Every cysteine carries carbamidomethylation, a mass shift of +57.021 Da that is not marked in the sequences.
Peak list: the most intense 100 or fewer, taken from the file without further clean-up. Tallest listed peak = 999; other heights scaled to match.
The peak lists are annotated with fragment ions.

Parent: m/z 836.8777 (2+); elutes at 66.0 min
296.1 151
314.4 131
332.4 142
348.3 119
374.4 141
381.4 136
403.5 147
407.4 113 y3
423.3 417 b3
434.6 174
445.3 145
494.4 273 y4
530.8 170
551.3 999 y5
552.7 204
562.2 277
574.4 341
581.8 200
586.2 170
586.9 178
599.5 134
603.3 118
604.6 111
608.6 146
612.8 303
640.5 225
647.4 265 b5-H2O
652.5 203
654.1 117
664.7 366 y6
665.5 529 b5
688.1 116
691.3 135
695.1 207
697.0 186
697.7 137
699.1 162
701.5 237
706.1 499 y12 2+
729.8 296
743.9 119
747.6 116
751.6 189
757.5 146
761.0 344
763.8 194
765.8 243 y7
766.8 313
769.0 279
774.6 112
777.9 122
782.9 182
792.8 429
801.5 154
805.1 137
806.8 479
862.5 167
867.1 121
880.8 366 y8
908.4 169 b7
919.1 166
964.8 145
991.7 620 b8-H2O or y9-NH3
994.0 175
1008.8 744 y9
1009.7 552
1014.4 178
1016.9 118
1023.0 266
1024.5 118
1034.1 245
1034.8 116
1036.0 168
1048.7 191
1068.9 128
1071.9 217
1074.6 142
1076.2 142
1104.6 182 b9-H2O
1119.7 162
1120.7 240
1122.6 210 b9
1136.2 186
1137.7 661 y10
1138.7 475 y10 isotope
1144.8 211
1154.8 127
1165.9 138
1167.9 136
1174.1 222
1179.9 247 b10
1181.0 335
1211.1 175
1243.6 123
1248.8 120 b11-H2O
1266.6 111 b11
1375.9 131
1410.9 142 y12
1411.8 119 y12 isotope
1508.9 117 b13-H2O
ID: DM(+15.99)CLEQDTLGSFLK
Reliability: 99%
Formula: C70H113N17O26S2 | Calculated monoisotopic mass: 1671.7484 Da | Precursor mass error: -4.5 ppm | Matched intensity: 35% | Bond coverage: 10 of 13 | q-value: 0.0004 | Source protein: U5 small nuclear ribonucleoprotein 200 kDa helicase (Brr2, Q9VUV9) | Protein's organism: Drosophila melanogaster | Neutral mass: 1671.741 Da | Residues whose order the peaks leave open: D1-M2, F12-K14

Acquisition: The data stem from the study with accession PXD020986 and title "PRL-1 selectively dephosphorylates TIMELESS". Organism: Drosophila melanogaster. Recorded for this sample: strain: S2; material: cells, immunoprecipitated gel band. Digestion of the proteins employed trypsin. Setup: LTQ Orbitrap Elite, CID. Expect fragment mass errors of up to 0.5 m/z.